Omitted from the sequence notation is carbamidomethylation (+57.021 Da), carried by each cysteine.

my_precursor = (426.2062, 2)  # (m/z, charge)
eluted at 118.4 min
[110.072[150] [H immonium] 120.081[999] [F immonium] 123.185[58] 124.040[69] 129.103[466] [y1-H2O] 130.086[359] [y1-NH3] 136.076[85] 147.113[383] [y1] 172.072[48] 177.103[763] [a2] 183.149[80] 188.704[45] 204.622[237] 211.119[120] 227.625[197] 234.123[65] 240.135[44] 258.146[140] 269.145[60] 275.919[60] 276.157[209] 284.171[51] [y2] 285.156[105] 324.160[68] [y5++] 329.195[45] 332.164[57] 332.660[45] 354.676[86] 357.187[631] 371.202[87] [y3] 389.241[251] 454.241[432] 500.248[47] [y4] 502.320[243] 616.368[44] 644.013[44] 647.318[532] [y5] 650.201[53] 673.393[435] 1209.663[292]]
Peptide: GFFESHK (confidence 98%)
Modified residues: none; Formula: C40H54N10O11; Monoisotopic mass: 850.3974 Da; Intensity explained: 48%; Cleavages seen: 5 of 6; Measured neutral mass: 850.398 Da; Residues the ladder does not order: G1-F2

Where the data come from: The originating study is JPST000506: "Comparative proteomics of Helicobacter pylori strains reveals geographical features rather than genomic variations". Recorded for this sample: organism: Helicobacter pylori. enzyme=trypsin.